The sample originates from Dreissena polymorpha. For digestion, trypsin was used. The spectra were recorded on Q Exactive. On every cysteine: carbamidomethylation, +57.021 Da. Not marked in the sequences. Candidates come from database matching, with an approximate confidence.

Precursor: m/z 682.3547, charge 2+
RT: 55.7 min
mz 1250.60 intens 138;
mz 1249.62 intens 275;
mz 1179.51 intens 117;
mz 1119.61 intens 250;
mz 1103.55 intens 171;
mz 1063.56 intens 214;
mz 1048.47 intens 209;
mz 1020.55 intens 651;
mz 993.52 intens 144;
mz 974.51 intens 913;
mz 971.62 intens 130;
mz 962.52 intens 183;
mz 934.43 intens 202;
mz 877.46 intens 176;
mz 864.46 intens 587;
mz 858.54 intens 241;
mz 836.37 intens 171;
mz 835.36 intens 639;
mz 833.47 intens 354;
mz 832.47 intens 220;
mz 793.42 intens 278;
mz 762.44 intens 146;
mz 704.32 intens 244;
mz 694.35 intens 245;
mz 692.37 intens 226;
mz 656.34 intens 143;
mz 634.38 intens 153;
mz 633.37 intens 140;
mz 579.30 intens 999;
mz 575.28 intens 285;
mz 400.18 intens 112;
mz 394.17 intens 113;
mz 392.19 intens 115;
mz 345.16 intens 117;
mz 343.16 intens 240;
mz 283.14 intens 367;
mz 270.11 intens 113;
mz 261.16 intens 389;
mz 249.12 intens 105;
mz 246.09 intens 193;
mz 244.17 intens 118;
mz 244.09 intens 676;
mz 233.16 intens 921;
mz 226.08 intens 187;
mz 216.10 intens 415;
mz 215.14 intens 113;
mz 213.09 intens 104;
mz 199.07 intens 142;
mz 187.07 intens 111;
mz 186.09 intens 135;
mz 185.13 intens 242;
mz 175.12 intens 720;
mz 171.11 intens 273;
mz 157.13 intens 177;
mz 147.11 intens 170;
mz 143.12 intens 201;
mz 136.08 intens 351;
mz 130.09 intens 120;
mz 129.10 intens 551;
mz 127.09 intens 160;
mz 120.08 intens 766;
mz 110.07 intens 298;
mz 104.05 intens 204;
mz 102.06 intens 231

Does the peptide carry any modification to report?
No.

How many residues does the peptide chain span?
Its length is 12 residues.

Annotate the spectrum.
mz,ion
102.06,E immonium
120.08,F immonium
136.08,Y immonium
175.12,y1
233.16,a2
261.16,b2
283.14,int PGQ
579.30,y5
692.37,y6
864.46,b8-H2O
877.46,y8
974.51,y9
1103.55,y10

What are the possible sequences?
FIEPGQIPSGYR, probability 95%
Probably mixed in: NEVGVAVDGALYR/2 at m/z 681.85, with b2 244.09, b3 343.16, b4 400.18, y6 694.35, y7 793.42, y10 1020.55, y11 1119.61